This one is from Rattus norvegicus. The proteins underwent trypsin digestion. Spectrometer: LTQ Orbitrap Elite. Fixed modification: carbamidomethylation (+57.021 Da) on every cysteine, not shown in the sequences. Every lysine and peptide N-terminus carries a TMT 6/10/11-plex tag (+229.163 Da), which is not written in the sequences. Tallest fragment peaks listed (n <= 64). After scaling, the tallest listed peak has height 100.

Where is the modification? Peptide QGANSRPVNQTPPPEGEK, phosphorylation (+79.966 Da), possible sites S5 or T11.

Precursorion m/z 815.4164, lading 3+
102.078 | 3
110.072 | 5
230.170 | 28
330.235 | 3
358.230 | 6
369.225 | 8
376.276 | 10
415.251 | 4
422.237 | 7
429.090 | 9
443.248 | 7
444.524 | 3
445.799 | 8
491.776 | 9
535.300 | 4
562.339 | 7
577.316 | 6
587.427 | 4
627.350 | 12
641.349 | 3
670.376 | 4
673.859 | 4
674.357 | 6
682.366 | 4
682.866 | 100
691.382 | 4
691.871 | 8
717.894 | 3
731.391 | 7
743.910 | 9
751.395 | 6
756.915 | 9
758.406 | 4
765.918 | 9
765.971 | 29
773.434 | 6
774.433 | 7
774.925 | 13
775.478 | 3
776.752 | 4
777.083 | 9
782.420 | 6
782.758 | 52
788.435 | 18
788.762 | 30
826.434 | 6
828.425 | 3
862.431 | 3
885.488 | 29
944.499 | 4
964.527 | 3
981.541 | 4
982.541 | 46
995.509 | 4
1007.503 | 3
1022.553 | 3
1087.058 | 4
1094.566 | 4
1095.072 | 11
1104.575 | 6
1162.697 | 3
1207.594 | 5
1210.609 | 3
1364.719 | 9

Checked against b6²⁺ at 422.237, b9²⁺ at 577.316 and b10²⁺ at 641.349: T11 fits, no fit for S5. Site: T11. Peptide: QGANSRPVNQT[+79.9663]PPPEGEK.

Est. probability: 0.99
Ion assignments:
376.276  y1
562.339  y3
691.382  y4
788.435  y5
885.488  y6
443.248  y6²⁺
982.541  y7
491.776  y7²⁺
358.230  b1
415.251  b2
422.237  b6²⁺
577.316  b9²⁺
641.349  b10²⁺
674.357  y4-NH3
964.527  y7-H2O
826.434  b6-NH3
1022.553  b8-NH3
1364.719  b11-H3PO4
682.866  b11-H3PO4²⁺
731.391  b12-H3PO4²⁺
330.235  a1
782.758  parent-H3PO4³⁺
230.170  tag ion